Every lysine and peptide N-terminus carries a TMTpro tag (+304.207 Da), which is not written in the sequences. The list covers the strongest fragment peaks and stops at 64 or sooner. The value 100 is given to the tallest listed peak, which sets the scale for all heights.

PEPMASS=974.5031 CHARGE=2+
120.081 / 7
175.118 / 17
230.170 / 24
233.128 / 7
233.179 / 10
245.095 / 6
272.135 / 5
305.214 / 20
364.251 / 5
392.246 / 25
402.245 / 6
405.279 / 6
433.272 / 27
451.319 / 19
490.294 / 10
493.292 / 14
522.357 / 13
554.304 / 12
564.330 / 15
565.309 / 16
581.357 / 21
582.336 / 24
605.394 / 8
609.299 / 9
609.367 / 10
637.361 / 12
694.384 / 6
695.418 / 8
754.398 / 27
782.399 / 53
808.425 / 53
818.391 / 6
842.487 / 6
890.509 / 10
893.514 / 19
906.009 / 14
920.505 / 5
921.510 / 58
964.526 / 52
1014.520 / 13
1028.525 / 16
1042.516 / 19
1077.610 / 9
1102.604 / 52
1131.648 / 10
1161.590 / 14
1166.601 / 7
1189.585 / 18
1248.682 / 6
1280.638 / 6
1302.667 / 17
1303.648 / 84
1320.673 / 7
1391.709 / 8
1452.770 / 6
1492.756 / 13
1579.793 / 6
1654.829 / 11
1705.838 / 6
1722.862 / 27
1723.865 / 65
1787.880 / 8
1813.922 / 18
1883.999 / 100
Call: STAW[+31.9898]PYFLPM[+15.9949]LNR
Assignment confidence: moderate, 75%
Next best: STAW[+31.9898]PYFLP[+15.9949]MLNR (very weak, 15%)
Protein match: V-type proton ATPase subunit H (Atp6v1h, Q8BVE3) | Position in protein: 120-132 | Species: Mus musculus | Measured neutral mass: 1946.992 Da
Annotated peaks, assuming the first: 120.081 [imm(F)], 175.118 [y(1)], 272.135 [y(2)-NH3], 305.214 [whole tag], 364.251 [a(1)], 392.246 [b(1)], 402.245 [y(3)], 493.292 [b(2)], 564.330 [b(3)], 582.336 [y(5)-CH4SO], 695.418 [y(6)-CH4SO], 782.399 [b(4)], 842.487 [y(7)-CH4SO], 1014.520 [a(6)], 1042.516 [b(6)], 1102.604 [y(9)-CH4SO], 1161.590 [a(7)], 1166.601 [y(9)], 1189.585 [b(7)], 1302.667 [b(8)], 1320.673 [y(10)-CH4SO], 1391.709 [y(11)-CH4SO], 1492.756 [y(12)-CH4SO]

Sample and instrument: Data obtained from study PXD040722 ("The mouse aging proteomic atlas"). Sample origin: Mus musculus. Recorded for this sample: strain: C57BL/6J; genotype: wild type; mixed in run: ages 6, 15, 24 and 30 months. Enzymatic digestion was performed using trypsin. Acquisition instrument: Orbitrap Fusion Lumos.